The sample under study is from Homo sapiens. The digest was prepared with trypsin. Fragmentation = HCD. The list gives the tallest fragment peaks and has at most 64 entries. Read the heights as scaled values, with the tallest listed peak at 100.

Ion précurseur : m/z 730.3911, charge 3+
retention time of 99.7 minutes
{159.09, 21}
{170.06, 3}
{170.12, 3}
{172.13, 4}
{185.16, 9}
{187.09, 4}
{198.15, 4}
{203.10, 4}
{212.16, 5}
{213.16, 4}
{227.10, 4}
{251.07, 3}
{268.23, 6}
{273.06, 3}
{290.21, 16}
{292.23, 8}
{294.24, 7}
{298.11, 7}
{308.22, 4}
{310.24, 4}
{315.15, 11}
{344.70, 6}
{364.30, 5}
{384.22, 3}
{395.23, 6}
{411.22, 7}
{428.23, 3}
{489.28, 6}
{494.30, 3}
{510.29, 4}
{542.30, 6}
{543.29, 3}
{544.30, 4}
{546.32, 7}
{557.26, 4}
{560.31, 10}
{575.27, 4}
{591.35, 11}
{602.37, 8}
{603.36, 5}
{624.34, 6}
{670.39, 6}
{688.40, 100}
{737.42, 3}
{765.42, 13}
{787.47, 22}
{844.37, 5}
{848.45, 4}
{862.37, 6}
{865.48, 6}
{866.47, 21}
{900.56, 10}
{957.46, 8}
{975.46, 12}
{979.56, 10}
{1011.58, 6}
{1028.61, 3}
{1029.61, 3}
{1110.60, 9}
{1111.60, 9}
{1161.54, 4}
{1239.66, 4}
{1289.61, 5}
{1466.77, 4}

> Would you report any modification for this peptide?
No reportable modification.

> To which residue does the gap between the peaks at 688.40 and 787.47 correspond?
The two peaks differ by 99.07; this matches valine (V), residue mass 99.07.

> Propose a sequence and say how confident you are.
TTDSGLTEGIWQLVPPSLFK
Chance of being right: 0.99
Could also be: none found

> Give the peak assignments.
mz,ion
159.09,W immonium
203.10,b2
315.15,internal WQ
344.70,y6(2+)
395.23,internal PPSL
428.23,internal IWQ
494.30,y4
542.30,internal PPSLF
557.26,b6-H2O
575.27,b6
591.35,y5
670.39,y6-H2O
688.40,y6
787.47,y7
844.37,b9-H2O
862.37,b9
900.56,y8
957.46,b10-H2O
975.46,b10
1011.58,y9-NH3
1028.61,y9
1029.61,y9 iso1
1161.54,b11
1289.61,b12
Likely co-fragmented peptide: VIPEAIVNLQMLTYLNLSR (3+), giving b2 213.16, y4 489.28, b5 510.29, y5 602.37, y6 765.42, y7 866.47, y8 979.56, y9 1110.60